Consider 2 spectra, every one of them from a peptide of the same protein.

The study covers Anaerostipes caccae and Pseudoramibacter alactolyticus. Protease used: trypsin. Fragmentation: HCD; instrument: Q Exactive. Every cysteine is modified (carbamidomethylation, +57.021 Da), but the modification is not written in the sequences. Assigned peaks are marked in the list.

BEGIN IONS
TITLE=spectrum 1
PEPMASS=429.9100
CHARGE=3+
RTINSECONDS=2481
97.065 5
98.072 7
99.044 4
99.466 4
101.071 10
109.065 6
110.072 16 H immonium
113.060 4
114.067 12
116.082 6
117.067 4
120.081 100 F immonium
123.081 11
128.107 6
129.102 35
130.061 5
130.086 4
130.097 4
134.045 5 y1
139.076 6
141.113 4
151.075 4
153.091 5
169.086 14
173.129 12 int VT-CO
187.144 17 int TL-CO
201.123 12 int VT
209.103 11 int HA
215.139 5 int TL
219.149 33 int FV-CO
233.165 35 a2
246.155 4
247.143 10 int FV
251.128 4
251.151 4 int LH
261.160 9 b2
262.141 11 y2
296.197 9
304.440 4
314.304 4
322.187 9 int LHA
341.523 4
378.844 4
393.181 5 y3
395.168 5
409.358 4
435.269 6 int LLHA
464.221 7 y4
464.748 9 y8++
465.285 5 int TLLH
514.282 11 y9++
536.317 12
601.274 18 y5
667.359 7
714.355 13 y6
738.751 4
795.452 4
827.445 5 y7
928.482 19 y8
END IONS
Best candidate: IFVTLLHAMKD
Confidence: 0.99

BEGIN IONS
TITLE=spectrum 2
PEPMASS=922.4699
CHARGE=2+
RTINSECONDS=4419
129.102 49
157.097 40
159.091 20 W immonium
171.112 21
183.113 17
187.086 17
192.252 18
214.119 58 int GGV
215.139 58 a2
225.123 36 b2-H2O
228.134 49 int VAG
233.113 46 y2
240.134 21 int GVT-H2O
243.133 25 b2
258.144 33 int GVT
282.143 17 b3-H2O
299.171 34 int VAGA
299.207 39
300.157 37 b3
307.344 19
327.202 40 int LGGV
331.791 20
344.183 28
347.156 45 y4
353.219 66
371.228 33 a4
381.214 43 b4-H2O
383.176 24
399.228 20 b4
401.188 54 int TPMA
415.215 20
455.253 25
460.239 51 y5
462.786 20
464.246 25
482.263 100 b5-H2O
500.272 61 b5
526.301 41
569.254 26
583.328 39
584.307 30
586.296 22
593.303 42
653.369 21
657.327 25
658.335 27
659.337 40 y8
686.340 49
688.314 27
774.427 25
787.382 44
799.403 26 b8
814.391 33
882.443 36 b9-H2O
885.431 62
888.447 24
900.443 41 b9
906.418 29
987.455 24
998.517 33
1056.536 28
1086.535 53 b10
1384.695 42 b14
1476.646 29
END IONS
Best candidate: ELGVTPMATWVAGALGGVD
Confidence: 0.99

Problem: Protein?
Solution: Acetyl-CoA acetyltransferase (ANACAC_00256, B0M9N4, Anaerostipes caccae).

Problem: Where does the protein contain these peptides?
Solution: ELGVTPMATWVAGALGGVD (267-285), IFVTLLHAMKD (358-368).

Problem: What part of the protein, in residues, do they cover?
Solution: 8%, that is 30 of 393 residues.